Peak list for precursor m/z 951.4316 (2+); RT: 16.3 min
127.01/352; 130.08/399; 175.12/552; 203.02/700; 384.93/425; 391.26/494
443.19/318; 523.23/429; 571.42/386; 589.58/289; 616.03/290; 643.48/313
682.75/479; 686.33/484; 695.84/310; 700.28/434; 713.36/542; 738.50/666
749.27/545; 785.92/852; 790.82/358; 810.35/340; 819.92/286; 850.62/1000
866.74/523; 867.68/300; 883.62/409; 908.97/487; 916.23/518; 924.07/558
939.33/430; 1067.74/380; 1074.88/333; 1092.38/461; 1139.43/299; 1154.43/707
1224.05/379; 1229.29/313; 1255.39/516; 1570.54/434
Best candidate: AMELDSTSKEATDGYQR
Probability: 0.99
PTMs: none
Calculated monoisotopic mass: 1900.8473 Da
Bonds covered: 8 of 16
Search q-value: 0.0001
Order taken from the database: A1-M2, L4-S6, S8-K9, A11-D13, G14-Q16
Ion assignments: 175.12 (y1); 203.02 (b2); 523.23 (y4); 785.92 (y14^2); 810.35 (y7); 850.62 (y15^2); 939.33 (y8); 1092.38 (b10); 1154.43 (y10); 1255.39 (y11); 1570.54 (y14)

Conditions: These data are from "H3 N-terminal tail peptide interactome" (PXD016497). The sample was taken from Xenopus laevis. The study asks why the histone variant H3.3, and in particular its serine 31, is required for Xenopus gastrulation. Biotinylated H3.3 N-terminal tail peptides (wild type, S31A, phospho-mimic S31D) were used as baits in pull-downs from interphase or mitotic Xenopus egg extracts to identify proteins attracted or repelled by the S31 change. The sample: material: egg extract; extract: biotinylated H3.3 N-terminal tail peptide pull-down, streptavidin beads. Protease for the digest: trypsin. The measurements used Orbitrap Fusion as the mass spectrometer and HCD for fragmentation. Fragments were measured at unit resolution, so match them within 0.5 m/z.